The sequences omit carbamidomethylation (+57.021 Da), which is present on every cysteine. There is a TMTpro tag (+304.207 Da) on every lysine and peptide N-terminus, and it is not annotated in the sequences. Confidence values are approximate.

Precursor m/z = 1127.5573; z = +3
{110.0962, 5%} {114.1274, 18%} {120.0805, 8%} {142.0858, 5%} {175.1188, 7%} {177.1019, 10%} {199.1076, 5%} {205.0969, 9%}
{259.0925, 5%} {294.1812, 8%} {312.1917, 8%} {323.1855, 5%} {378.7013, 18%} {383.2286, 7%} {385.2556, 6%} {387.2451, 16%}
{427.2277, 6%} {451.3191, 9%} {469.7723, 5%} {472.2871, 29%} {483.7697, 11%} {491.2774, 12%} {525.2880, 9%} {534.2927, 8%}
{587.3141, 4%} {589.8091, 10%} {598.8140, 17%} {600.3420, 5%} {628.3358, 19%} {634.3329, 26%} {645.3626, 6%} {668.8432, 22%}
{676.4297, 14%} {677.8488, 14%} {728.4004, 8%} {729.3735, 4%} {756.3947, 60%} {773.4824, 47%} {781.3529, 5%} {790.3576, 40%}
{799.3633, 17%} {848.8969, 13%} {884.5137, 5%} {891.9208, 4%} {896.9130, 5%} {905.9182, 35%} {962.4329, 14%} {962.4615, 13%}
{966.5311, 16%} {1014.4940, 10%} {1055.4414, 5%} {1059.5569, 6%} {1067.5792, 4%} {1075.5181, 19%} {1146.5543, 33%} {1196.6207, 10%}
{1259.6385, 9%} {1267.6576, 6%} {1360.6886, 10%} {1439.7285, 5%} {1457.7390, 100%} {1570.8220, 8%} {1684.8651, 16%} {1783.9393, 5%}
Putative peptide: ADHQPLTEASY(+79.97)VNLPTIALCNTDSPLR
Reliability: 98%
Competing matches: nothing close
Formula: C137[13C]7H232N37[15N]2O50PS
Monoisotopic mass: 3379.6444 Da
Explained intensity: 78%
Bonds covered: 22 of 26
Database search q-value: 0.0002
Residues the ladder does not order: A1-D2, C20-T22, P25-L26
Interpreted peaks:
- 1457.7390: y_13
- 756.3947: b_4
- 790.3576: b_11-H2O²⁺
- 905.9182: b_13²⁺
- 1146.5543: y_10
- 472.2871: y_4
- 634.3329: b_9²⁺
- 668.8432: b_10-H2O²⁺
- 1075.5181: y_9
- 628.3358: b_3
- 378.7013: b_4²⁺
- 799.3633: b_11²⁺
- 598.8140: b_8²⁺
- 1684.8651: y_15
- 966.5311: b_6
- 962.4329: y_8
- 677.8488: b_10²⁺
- 962.4615: b_14²⁺
- 848.8969: b_12²⁺
- 491.2774: b_2
- 483.7697: b_6²⁺
- 1360.6886: y_12
- 1196.6207: b_8
- 589.8091: b_8-H2O²⁺
- 525.2880: b_7-H2O²⁺
- 1259.6385: y_11
- 294.1812: int. PLT-H2O
- 728.4004: a_4
- 1570.8220: y_14
- 534.2927: b_7²⁺
- 312.1917: int. PLT
- 383.2286: int. PTIA
- 175.1188: y_1
- 1267.6576: b_9
- 385.2556: y_3
- 427.2277: b_5²⁺
- 1783.9393: y_16
- 896.9130: b_13-H2O²⁺
- 1439.7285: y_13-H2O
- 199.1076: int. PT
- 600.3420: a_3
- 729.3735: y_13²⁺
- 1067.5792: b_7
- 587.3141: y_5

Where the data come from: Species sampled: Homo sapiens. Sample conditions: strain: Panc 04.03; material: pancreatic cancer cells. Proteins were cut into peptides with trypsin. Mass spectrometer Orbitrap Exploris 480, fragmentation HCD.